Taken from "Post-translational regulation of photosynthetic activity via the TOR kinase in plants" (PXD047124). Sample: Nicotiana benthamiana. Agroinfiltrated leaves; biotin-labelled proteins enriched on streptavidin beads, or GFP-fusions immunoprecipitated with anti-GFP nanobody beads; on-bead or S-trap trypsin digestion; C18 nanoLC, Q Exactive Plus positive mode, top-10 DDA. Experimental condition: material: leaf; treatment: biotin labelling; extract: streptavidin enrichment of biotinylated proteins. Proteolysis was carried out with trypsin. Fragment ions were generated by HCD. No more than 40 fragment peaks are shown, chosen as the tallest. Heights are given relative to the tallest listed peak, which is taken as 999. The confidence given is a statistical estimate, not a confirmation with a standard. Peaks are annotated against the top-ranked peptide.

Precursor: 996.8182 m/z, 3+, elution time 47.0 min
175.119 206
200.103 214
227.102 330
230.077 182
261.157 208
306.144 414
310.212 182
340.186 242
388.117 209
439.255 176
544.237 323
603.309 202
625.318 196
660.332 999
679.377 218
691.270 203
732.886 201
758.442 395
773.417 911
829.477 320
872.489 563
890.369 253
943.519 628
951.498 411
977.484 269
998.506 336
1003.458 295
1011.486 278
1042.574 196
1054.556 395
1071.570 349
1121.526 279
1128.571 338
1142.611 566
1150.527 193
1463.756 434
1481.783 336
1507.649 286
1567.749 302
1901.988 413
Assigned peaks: 261.157 y2, 603.309 y5, 660.332 y6, 773.417 y7, 872.489 y8, 943.519 y9, 1071.570 y10, 1142.611 y11, 1481.783 y14, 230.077 b2, 544.237 b5, 691.270 b6, 890.369 b8, 1003.458 b9, 1150.527 b10, 1507.649 b13, 1054.556 y10-NH3, 732.886 y14-NH3++, 200.103 int AQ, 227.102 int PE, 340.186 int PEL
Likeliest peptide: NDSNLM(ox)AQLFQNDPELAQAVLGNDLNK
Confidence: 0.99
PTMs: oxidation on M6
Formula: C126H202N36O46S
Theoretical neutral mass: 2987.4295 Da
Share of listed intensity explained: 59%
Backbone bonds with an ion: 15 of 26
Measured neutral mass: 2987.433 Da
Residues whose order the peaks leave open: N1-D2, S3-L5, A7-Q8, Q11-D13, P14-L16, N23-L25, N26-K27